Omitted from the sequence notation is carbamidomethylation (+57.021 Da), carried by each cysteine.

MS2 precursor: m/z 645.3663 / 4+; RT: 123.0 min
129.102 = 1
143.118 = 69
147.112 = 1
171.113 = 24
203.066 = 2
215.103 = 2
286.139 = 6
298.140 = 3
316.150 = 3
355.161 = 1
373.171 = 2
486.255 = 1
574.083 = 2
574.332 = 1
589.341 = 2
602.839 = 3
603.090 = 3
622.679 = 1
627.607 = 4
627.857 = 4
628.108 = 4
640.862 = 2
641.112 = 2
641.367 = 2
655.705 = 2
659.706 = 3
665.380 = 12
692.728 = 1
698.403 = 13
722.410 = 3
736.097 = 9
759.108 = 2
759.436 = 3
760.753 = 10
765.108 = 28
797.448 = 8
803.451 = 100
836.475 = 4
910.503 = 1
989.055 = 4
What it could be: {"AVDSLVPIGRGQRELIIGDRQTGK": "90%"}
Mods: none
Mass error: +0.4 ppm
Intensity explained: 90%
Source protein: ATP synthase F(1) complex subunit alpha, mitochondrial (ATP5F1A, P25705)
Position in protein: 195-218
Taxon: Homo sapiens
Order not shown by the fragments: P7-D19, R20-G23
Ion assignments: y_22+++ 803.451, a_2 143.118, y_21+++ 765.108, b_2 171.113, y_19+++ 698.403, y_18+++ 665.380, y_20+++ 736.097, b_3 286.139, y_23++++ iso2 628.108, y_23++++ 627.607, y_23+++ 836.475, y_18-NH3++ 989.055, y_23++++ iso1 627.857, internal DSL-H2O 298.140, y_22++++ 602.839, internal DSL 316.150, y_22++++ iso1 603.090, internal VD 215.103, y_5 589.341, b_4 373.171, internal DS 203.066, precursor-NH3++++ 641.112, precursor-NH3++++ iso1 641.367, precursor-H2O++++ 640.862, y_21++++ 574.083, b_5 486.255, y_21++++ iso1 574.332, y_1 147.112, b_4-H2O 355.161, y_1-H2O 129.102

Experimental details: Sample species: Homo sapiens. Conditions of this sample: method: Q Exactive, LC-MS/MS. Protease: trypsin. Acquired with HCD fragmentation.